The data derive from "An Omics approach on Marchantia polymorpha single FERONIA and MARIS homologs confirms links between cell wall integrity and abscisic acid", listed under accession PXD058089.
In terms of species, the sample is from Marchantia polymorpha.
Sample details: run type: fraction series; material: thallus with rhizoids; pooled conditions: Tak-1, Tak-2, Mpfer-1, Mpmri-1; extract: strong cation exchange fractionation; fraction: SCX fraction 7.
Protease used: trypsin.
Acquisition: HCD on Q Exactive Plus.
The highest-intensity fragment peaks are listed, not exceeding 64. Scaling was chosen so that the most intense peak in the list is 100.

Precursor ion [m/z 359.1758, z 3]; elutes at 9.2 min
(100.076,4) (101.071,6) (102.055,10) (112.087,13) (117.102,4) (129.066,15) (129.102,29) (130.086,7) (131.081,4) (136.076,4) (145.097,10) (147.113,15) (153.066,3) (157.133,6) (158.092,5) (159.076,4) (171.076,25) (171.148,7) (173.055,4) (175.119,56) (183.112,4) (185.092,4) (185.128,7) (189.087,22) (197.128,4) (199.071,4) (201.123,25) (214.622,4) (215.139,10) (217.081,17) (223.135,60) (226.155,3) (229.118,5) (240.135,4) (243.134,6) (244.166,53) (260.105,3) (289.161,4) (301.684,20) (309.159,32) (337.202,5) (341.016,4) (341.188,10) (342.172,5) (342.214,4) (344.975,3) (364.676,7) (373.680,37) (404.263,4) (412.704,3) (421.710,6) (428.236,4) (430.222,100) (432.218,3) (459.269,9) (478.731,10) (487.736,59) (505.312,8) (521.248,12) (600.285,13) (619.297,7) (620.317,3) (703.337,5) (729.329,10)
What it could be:
- TDLEGDNRR [99%]
Elemental formula: C41H70N16O18
Theoretical neutral mass: 1074.5054 Da
Mass error: +0.2 ppm
Share of listed intensity explained: 61%
Bond coverage: 6 of 8
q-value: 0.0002
From protein: Uncharacterized protein (AXG93_1433s1410, A0A176WAA9)
Measured neutral mass: 1074.506 Da
Annotated peaks:
(100.076,4) [n/a] (101.071,6) [n/a] (102.055,10) [imm E] (112.087,13) [imm R-NH3] (117.102,4) [n/a] (129.066,15) [n/a] (129.102,29) [n/a] (130.086,7) [n/a] (131.081,4) [n/a] (136.076,4) [n/a] (145.097,10) [n/a] (147.113,15) [n/a] (153.066,3) [n/a] (157.133,6) [n/a] (158.092,5) [y1-NH3] (159.076,4) [n/a] (171.076,25) [n/a] (171.148,7) [n/a] (173.055,4) [int GD] (175.119,56) [y1] (183.112,4) [n/a] (185.092,4) [n/a] (185.128,7) [n/a] (189.087,22) [a2] (197.128,4) [n/a] (199.071,4) [b2-H2O] (201.123,25) [int DL-CO] (214.622,4) [y3-NH3^2] (215.139,10) [int LE-CO] (217.081,17) [b2] (223.135,60) [y3^2] (226.155,3) [n/a] (229.118,5) [int DL] (240.135,4) [n/a] (243.134,6) [int LE] (244.166,53) [n/a] (260.105,3) [n/a] (289.161,4) [n/a] (301.684,20) [n/a] (309.159,32) [y5^2] (337.202,5) [n/a] (341.016,4) [n/a] (341.188,10) [n/a] (342.172,5) [n/a] (342.214,4) [n/a] (344.975,3) [n/a] (364.676,7) [y6-H2O^2] (373.680,37) [y6^2] (404.263,4) [n/a] (412.704,3) [n/a] (421.710,6) [y7-NH3^2] (428.236,4) [y3-NH3] (430.222,100) [y7^2] (432.218,3) [n/a] (459.269,9) [n/a] (478.731,10) [y8-H2O^2] (487.736,59) [y8^2] (505.312,8) [n/a] (521.248,12) [n/a] (600.285,13) [y5-NH3] (619.297,7) [n/a] (620.317,3) [n/a] (703.337,5) [n/a] (729.329,10) [y6-NH3]